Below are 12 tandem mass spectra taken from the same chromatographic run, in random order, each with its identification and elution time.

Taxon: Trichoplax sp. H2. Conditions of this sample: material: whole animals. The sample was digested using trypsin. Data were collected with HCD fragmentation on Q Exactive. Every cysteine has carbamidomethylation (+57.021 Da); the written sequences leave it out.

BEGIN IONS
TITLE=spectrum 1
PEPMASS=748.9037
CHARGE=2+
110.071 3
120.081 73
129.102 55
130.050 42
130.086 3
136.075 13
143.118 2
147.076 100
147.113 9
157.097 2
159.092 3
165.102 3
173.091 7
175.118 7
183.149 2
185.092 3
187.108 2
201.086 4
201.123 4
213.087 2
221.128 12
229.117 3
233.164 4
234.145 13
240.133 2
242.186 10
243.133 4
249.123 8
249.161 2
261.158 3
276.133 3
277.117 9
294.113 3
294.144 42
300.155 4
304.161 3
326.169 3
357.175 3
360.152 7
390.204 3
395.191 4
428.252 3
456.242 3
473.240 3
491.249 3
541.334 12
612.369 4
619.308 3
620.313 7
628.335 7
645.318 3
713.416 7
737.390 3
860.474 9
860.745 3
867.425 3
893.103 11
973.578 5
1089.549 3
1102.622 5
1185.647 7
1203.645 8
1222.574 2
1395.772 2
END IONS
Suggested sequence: LKEAVATFLETFQ 0.99
Assignments: 147.08 [y1], 120.08 [F immonium], 130.05 [y1-NH3], 294.14 [y2], 541.33 [b5], 221.13 [int TF-CO], 242.19 [b2], 277.12 [y2-NH3], 860.47 [b8], 249.12 [int TF], 1203.65 [b11], 173.09 [int AT], 1185.65 [b11-H2O], 713.42 [b7], 1102.62 [b10], 973.58 [b9], 395.19 [y3], 612.37 [b6], 233.16 [int FL-CO], 201.09 [int EA], 300.16 [int EAV], 243.13 [int LE], 491.25 [int TFLE], 428.25 [int KEAV], 619.31 [y5-H2O], 276.13 [y2-H2O], 261.16 [int FL], 867.43 [y7-H2O], 390.20 [int FLE]
RT: 378.3 min

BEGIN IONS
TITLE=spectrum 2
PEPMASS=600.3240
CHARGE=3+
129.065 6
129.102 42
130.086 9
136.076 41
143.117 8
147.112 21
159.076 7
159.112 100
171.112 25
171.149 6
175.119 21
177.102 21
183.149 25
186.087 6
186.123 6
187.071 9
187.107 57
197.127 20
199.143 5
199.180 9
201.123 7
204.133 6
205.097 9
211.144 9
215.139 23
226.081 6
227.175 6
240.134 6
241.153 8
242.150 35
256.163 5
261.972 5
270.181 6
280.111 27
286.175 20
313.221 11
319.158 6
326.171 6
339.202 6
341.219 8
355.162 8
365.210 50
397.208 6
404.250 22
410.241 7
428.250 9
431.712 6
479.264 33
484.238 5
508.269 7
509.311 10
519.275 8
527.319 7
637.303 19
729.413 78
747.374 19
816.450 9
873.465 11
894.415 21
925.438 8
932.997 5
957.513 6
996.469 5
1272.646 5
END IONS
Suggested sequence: SVVAAVVGENGSPIDASVK 0.99
Assignments: 159.11 [a2], 729.41 [y7], 187.11 [b2], 365.21 [y7^2], 129.10 [y1-H2O], 242.15 [int VAA], 183.15 [int PI-CO], 171.11 [int VA], 404.25 [y4], 147.11 [y1], 286.18 [b3], 873.47 [y9], 509.31 [b6-H2O], 187.07 [int GE], 211.14 [int PI], 428.25 [b5], 130.09 [y1-NH3], 816.45 [y8], 341.22 [int VVAA], 143.12 [int VA-CO], 519.28 [y5], 159.08 [int AS], 410.24 [b5-H2O], 527.32 [b6], 171.15 [int VV-CO], 270.18 [int VVA], 326.17 [int PID], 397.21 [int PIDA], 339.20 [b4-H2O], 1272.65 [y13], 256.16 [int VVG], 484.24 [int PIDAS], 199.14 [int VV]
RT: 212.0 min

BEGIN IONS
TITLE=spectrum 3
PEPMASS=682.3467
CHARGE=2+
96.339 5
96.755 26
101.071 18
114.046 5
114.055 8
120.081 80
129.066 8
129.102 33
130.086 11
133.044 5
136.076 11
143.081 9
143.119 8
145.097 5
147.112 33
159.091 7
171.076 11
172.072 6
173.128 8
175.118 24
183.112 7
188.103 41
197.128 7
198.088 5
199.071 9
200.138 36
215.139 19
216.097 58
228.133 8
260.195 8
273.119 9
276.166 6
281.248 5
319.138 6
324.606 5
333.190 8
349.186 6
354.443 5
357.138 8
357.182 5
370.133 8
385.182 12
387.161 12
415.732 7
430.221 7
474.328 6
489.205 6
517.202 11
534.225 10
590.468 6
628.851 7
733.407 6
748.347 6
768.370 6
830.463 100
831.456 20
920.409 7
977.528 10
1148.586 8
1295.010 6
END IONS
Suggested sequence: NTGNFPGSDTIIK 0.99
Assignments: 830.46 [y8], 120.08 [F immonium], 216.10 [b2], 188.10 [a2], 129.10 [y1-H2O], 147.11 [y1], 215.14 [int TI], 387.16 [b4], 130.09 [y1-NH3], 517.20 [b5-NH3], 534.23 [b5], 977.53 [y9], 273.12 [b3], 199.07 [b2-NH3], 1148.59 [y11], 357.14 [int PGSD], 370.13 [b4-NH3], 260.20 [y2], 415.73 [y8^2], 197.13 [int TI-H2O], 172.07 [int GN], 474.33 [y4], 319.14 [int GNF], 733.41 [y7], 198.09 [b2-H2O]
RT: 157.1 min

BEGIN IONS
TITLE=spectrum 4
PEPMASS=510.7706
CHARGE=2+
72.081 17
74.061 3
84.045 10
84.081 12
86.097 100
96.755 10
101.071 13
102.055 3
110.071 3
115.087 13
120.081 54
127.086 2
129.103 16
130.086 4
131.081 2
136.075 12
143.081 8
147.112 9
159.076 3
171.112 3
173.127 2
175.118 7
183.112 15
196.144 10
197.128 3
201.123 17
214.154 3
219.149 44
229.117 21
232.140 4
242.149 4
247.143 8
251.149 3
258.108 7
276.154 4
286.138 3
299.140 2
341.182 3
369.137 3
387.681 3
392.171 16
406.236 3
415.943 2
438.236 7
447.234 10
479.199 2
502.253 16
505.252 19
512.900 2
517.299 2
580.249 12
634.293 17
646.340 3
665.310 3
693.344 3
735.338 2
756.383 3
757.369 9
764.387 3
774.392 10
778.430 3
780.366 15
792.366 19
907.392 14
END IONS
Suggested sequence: FVQEQLEK 0.98
Assignments: 86.10 [L/I immonium], 120.08 [F immonium], 219.15 [a2], 72.08 [V immonium], 502.25 [parent-NH3^2], 129.10 [y1-H2O], 101.07 [Q immonium], 84.08 [K-NH3 immonium], 774.39 [y6], 84.05 [E-H2O immonium], 147.11 [y1], 757.37 [y6-NH3], 247.14 [b2], 258.11 [int QE], 276.15 [y2], 242.15 [int QL], 130.09 [y1-NH3], 214.15 [int QL-CO], 102.06 [E immonium], 646.34 [y5], 756.38 [y6-H2O], 517.30 [y4]
Probable second peptide in the scan: LDGTELCGR [z=2] - 175.12 [y1], 229.12 [b2], 232.14 [y2], 286.14 [b3], 392.17 [y3], 505.25 [y4], 634.29 [y5], 735.34 [y6], 792.37 [y7], 907.39 [y8]
RT: 79.4 min

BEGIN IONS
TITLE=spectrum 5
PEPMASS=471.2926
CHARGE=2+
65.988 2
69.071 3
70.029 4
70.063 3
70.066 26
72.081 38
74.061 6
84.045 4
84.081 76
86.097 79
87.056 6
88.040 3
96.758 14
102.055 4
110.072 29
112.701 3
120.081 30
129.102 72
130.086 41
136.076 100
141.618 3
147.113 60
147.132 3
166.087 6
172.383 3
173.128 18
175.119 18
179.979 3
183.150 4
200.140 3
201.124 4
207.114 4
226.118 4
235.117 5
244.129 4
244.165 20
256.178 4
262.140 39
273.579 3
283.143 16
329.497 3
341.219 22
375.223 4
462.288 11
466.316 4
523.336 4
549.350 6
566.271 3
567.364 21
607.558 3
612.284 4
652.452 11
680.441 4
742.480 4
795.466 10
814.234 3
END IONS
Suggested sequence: RVPLTIDK 0.95
Assignments: 86.10 [L/I immonium], 84.08 [K-NH3 immonium], 129.10 [y1-H2O], 147.11 [y1], 130.09 [y1-NH3], 262.14 [y2], 72.08 [V immonium], 70.07 [P immonium], 567.36 [b5], 652.45 [a6], 462.29 [parent-H2O^2], 795.47 [b7], 74.06 [T immonium], 549.35 [b5-H2O], 466.32 [b4], 256.18 [b2], 680.44 [b6], 244.13 [y2-H2O], 375.22 [y3], 88.04 [D immonium]
RT: 74.5 min

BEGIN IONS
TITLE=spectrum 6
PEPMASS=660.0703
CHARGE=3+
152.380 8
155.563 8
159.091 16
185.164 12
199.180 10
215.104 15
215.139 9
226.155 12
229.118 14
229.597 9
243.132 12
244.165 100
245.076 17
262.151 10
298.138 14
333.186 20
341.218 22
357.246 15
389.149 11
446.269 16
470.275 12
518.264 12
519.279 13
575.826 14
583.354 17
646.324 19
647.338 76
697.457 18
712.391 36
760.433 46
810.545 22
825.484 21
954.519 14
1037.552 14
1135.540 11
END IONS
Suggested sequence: RIAELELETLLVQLLPK 0.99
Assignments: 244.17 [y2], 712.39 [b6], 810.55 [y7], 341.22 [int LVQ], 825.48 [b7], 697.46 [y6], 583.35 [b5], 357.25 [y3], 1037.55 [b9-H2O], 575.83 [b10-H2O^2], 954.52 [b8], 519.28 [b9-H2O^2], 226.16 [y2-H2O], 470.28 [b4], 243.13 [int EL], 215.14 [int TL]
RT: 414.2 min

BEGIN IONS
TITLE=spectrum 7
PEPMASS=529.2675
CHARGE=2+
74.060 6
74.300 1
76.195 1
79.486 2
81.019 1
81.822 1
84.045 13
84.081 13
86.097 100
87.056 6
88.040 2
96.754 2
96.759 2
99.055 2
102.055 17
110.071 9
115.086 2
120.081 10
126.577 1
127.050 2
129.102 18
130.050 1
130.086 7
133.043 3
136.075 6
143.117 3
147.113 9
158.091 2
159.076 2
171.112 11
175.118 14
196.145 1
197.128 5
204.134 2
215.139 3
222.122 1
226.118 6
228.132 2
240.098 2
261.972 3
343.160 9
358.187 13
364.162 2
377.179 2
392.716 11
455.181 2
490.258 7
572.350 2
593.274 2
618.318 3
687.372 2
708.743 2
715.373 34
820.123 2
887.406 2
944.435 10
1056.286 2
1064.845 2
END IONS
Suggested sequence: IGGDPQLSDR 0.99
Assignments: 86.10 [L/I immonium], 715.37 [y6], 175.12 [y1], 84.05 [Q-NH3 immonium], 358.19 [y6^2], 171.11 [b2], 944.44 [y9], 343.16 [b4], 490.26 [y4], 226.12 [int PQ], 143.12 [a2], 618.32 [y5], 887.41 [y8], 158.09 [y1-NH3], 377.18 [y3], 228.13 [b3], 88.04 [D immonium]
RT: 69.1 min

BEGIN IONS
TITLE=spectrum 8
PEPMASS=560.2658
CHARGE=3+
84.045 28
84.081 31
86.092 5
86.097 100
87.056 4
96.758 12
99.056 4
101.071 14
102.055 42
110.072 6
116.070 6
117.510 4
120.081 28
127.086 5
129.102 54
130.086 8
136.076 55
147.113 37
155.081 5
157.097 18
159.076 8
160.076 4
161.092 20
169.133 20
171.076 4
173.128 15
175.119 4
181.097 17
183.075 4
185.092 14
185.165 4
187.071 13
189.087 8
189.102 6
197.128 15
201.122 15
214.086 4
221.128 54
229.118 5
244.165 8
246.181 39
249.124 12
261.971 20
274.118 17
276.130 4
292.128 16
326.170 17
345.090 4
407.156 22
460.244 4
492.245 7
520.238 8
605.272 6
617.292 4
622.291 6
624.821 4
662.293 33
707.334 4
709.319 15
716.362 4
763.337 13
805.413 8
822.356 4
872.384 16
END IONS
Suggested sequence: YQDIPVEATGSNCPK 0.90
Assignments: 86.10 [L/I immonium], 136.08 [Y immonium], 129.10 [y1-H2O], 102.06 [E immonium], 147.11 [y1], 662.29 [y6], 84.08 [K-NH3 immonium], 84.05 [E-H2O immonium], 407.16 [b3], 326.17 [int DIP], 274.12 [b2-H2O], 292.13 [b2], 101.07 [Q immonium], 763.34 [y7], 244.17 [y2], 520.24 [b4], 130.09 [y1-NH3], 492.25 [a4], 605.27 [y5], 87.06 [N immonium], 617.29 [b5], 716.36 [b6]
RT: 122.5 min

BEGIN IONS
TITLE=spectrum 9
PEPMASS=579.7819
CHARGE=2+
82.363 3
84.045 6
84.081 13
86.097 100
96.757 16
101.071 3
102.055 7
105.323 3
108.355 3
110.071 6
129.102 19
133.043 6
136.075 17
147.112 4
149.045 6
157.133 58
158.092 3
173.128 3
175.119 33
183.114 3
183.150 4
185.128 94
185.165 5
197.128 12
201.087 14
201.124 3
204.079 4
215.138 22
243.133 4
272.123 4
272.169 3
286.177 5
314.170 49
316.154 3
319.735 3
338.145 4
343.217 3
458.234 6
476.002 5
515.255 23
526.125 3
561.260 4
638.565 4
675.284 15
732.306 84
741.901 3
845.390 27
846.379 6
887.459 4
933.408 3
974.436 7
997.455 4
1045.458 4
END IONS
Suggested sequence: LAEIGCGPGER 0.99
Assignments: 86.10 [L/I immonium], 185.13 [b2], 732.31 [y7], 157.13 [a2], 314.17 [b3], 175.12 [y1], 845.39 [y8], 515.26 [y5], 215.14 [int EI-CO], 675.28 [y6], 201.09 [int AE], 102.06 [E immonium], 974.44 [y9], 458.23 [y4], 133.04 [C(cam) immonium], 84.05 [E-H2O immonium], 286.18 [a3], 1045.46 [y10], 338.15 [y6^2], 243.13 [int EI], 158.09 [y1-NH3]
RT: 86.8 min

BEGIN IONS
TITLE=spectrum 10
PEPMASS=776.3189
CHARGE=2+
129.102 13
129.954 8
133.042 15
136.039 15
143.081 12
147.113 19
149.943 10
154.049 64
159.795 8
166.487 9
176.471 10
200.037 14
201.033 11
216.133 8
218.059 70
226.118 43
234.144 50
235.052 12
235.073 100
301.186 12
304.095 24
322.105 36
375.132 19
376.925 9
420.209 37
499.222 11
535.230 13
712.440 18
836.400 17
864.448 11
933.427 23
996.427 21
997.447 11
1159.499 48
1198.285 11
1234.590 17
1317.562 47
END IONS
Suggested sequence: SM[Oxidation]SAYCTSIDGESK 0.99
Assignments: 235.07 [b2], 234.14 [y2], 1159.50 [y10], 1317.56 [y12], 420.21 [y4], 322.11 [b3], 304.10 [b3-H2O], 996.43 [y9], 375.13 [b4-H2O], 147.11 [y1], 836.40 [y8], 133.04 [C(cam) immonium], 535.23 [y5], 129.10 [y1-H2O], 216.13 [y2-H2O]
RT: 76.0 min

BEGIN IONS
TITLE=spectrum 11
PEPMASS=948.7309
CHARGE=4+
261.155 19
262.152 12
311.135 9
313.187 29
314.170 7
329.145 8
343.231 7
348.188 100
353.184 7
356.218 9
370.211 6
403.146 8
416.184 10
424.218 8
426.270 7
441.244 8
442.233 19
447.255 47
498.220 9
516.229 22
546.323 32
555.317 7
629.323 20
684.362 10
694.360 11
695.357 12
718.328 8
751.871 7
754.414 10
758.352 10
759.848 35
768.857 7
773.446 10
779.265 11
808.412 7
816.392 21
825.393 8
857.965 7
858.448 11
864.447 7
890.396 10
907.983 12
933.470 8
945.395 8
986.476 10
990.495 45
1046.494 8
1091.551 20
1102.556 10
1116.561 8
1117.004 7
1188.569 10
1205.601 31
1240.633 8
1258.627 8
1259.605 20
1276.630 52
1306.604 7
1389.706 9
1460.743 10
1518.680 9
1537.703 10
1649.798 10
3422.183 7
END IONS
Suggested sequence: SADELLEFSKGEETILEAQIQAIANTGCNIVVSGGK 0.99
Assignments: 348.19 [y4], 1276.63 [y13], 447.26 [y5], 990.50 [y10], 759.85 [b14-H2O^2], 546.32 [y6], 1205.60 [y12], 313.19 [int AQI], 516.23 [b5], 816.39 [b15-H2O^2], 1091.55 [y11], 1259.61 [y13-NH3], 629.32 [b6], 261.16 [y3], 695.36 [y14^2], 773.45 [y8], 1188.57 [y12-NH3], 1102.56 [b20^2], 1649.80 [b15], 1460.74 [y15], 758.35 [b7], 356.22 [int ELL], 1389.71 [y14], 311.14 [int EAQ-H2O], 1518.68 [b14-H2O], 498.22 [b5-H2O], 933.47 [y9], 1258.63 [b23^2], 329.15 [int EAQ], 441.24 [int AQIQ], 718.33 [b13^2], 403.15 [b4], 825.39 [b15^2], 768.86 [b14^2], 1306.60 [b12], 426.27 [int IQAI], 314.17 [int LEA]
RT: 412.7 min

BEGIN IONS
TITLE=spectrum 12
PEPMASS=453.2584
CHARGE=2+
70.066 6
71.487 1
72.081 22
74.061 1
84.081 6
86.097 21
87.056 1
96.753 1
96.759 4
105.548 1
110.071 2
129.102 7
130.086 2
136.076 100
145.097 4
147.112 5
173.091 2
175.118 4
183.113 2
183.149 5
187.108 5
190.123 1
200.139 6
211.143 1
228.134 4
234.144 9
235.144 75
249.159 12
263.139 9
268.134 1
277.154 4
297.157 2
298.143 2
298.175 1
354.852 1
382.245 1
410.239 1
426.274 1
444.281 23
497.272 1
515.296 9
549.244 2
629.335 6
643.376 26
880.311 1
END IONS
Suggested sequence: YVGAAPISK 0.95
Assignments: 136.08 [Y immonium], 235.14 [a2], 643.38 [y7], 444.28 [y4], 72.08 [V immonium], 86.10 [L/I immonium], 249.16 [y5-H2O^2], 234.14 [y2], 263.14 [b2], 129.10 [y1-H2O], 70.07 [P immonium], 84.08 [K-NH3 immonium], 147.11 [y1], 183.15 [int PI-CO], 228.13 [int VGA], 297.16 [int GAAP], 130.09 [y1-NH3], 211.14 [int PI], 426.27 [y4-H2O], 298.18 [int PIS]
RT: 71.1 min